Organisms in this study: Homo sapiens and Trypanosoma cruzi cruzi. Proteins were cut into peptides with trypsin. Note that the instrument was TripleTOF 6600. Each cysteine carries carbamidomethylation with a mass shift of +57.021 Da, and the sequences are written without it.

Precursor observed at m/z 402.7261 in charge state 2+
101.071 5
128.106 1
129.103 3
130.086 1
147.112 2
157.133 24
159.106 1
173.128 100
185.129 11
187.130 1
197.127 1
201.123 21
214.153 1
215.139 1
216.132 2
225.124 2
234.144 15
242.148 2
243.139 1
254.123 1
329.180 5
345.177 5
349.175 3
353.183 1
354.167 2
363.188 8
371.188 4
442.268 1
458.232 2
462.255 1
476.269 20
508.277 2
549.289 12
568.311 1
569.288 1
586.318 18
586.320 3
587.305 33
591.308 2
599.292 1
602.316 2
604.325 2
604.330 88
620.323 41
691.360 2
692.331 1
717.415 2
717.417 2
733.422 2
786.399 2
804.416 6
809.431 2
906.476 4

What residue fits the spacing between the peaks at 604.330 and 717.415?
The match is leucine or isoleucine (L/I): gap 113.085, residue mass 113.084.

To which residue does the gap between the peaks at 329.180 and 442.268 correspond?
Measured gap 113.088 versus residue mass 113.084: a match to leucine or isoleucine (L/I).

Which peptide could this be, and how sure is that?
SIQLESK
Conf.: fairly high, 95%

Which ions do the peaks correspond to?
101.071 imm. Q, 129.103 y(1)-H2O, 130.086 y(1)-NH3, 147.112 y(1), 173.128 a(2), 201.123 b(2), 214.153 internal IQ-CO, 216.132 y(2)-H2O, 234.144 y(2), 242.148 internal IQ, 329.180 b(3), 345.177 y(3)-H2O, 363.188 y(3), 442.268 b(4), 476.269 y(4), 586.320 y(5)-H2O, 587.305 y(5)-NH3, 604.330 y(5), 717.415 y(6)

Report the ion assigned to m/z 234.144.
m/z 234.144 = y(2); the last 2 residues (SK), charge 1+.

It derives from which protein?
Calcium-activated chloride channel regulator 1 (CLCA1, A8K7I4, Homo sapiens), residues 486 to 492; it is shared, with other genes numbering 1.